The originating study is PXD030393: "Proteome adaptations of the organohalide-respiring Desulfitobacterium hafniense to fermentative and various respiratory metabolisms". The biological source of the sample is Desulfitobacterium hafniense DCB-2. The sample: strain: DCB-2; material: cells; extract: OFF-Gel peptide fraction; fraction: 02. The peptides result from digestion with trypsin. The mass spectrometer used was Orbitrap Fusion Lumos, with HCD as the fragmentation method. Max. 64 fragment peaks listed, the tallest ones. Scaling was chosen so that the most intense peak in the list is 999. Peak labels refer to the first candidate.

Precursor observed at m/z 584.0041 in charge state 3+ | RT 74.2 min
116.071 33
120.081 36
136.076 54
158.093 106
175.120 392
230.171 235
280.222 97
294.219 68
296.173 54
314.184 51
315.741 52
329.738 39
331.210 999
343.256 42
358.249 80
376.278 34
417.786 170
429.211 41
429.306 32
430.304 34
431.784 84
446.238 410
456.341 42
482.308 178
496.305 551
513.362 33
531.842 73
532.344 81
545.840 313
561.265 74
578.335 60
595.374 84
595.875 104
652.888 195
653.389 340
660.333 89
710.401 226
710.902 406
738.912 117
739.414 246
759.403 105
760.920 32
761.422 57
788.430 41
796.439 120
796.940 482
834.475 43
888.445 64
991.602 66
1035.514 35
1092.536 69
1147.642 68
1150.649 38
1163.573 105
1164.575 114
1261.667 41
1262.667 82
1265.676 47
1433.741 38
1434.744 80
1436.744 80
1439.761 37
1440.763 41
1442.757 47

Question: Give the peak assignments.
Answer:
m/z 175.120: y1 +R
m/z 331.210: y3 +GV
m/z 446.238: y4 +D
m/z 561.265: y5 +D
m/z 660.333: y6 +V
m/z 759.403: y7 +V
m/z 888.445: y8 +E
m/z 1035.514: y9 +F
m/z 1092.536: y10 +G
m/z 1163.573: y11 +A
m/z 294.219: b1^2 +[TMT6plex]-K[TMT6plex]
m/z 329.738: b2^2 +A
m/z 358.249: b3^2 +G
m/z 431.784: b4^2 +F
m/z 991.602: b5 +E
m/z 496.305: b5^2
m/z 545.840: b6^2 +V
m/z 595.374: b7^2 +V
m/z 652.888: b8^2 +D
m/z 710.401: b9^2 +D
m/z 738.912: b10^2 +G
m/z 158.093: y1-NH3
m/z 314.184: y3-NH3
m/z 429.211: y4-NH3
m/z 120.081: F immonium
m/z 230.171: cleaved tag
m/z 595.875: b7^2 iso1
m/z 1164.575: y11 iso1

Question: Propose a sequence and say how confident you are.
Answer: [TMT6plex]-K[TMT6plex]AGFEVVDDGVR
Estimated confidence: 99%

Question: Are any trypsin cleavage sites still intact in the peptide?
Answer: 1, on the C-terminal side of K1.